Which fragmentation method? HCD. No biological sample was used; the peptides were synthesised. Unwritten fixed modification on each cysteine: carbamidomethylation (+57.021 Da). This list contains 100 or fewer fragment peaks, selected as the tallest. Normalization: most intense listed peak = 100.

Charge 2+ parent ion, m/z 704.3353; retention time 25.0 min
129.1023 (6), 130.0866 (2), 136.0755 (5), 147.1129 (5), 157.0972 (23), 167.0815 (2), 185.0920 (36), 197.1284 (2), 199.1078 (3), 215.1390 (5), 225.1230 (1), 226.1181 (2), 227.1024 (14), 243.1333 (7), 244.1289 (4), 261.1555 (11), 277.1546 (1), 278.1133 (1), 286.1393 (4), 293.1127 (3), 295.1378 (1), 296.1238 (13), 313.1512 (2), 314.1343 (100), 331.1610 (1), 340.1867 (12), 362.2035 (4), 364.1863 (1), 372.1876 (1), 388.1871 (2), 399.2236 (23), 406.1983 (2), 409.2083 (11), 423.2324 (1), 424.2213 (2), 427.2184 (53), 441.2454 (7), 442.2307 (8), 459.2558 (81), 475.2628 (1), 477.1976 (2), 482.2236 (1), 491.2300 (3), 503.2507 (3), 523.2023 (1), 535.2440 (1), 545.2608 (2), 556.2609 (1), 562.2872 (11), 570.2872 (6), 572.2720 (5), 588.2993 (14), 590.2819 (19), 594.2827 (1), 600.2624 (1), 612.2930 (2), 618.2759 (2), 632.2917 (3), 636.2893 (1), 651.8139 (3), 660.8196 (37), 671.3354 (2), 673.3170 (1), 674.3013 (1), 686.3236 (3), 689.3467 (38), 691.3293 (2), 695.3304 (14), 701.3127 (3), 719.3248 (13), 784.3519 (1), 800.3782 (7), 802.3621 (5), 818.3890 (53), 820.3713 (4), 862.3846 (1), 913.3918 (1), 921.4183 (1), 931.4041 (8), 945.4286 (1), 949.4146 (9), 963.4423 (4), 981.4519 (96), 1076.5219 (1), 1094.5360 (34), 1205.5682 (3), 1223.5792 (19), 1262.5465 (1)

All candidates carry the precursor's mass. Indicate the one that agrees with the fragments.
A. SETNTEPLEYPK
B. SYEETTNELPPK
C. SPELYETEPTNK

Best fit: C
b and y ions matched to peaks: 2 for A, 2 for B and 20 for C.

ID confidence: 0.99
Fragment ions: 129.1023: y1-H2O, 130.0866: y1-NH3, 136.0755: immonium Y, 147.1129: y1, 157.0972: a2, 167.0815: b2-H2O, 185.0920: b2, 199.1078: PT internal, 215.1390: EL-CO internal, 225.1230: EL-H2O internal, 227.1024: PE internal, 243.1333: EL internal, 244.1289: y2-NH3, 261.1555: y2, 277.1546: LY internal, 286.1393: a3, 293.1127: YE internal, 295.1378: PTN-H2O internal, 296.1238: b3-H2O, 313.1512: PTN internal, 314.1343: b3, 340.1867: PEL internal, 362.2035: y3, 388.1871: ELY-H2O internal, 399.2236: a4, 406.1983: ELY internal, 409.2083: b4-H2O, 427.2184: b4, 441.2454: y4-H2O, 442.2307: y4-NH3, 459.2558: y4, 482.2236: y8-H2O(2+), 491.2300: y8(2+), 503.2507: PELY internal, 523.2023: YETE internal, 562.2872: a5, 570.2872: y5-H2O, 572.2720: b5-H2O, 588.2993: y5, 590.2819: b5, 612.2930: y10(2+), 632.2917: PELYE internal, 651.8139: y11-H2O(2+), 660.8196: y11(2+), 671.3354: y6-H2O, 689.3467: y6, 691.3293: a6, 695.3304: p-H2O(2+), 701.3127: b6-H2O, 719.3248: b6, 800.3782: y7-H2O, 802.3621: b7-H2O, 818.3890: y7, 820.3713: b7, 921.4183: a8, 931.4041: b8-H2O, 949.4146: b8, 963.4423: y8-H2O, 981.4519: y8, 1076.5219: y9-H2O, 1094.5360: y9, 1205.5682: y10-H2O, 1223.5792: y10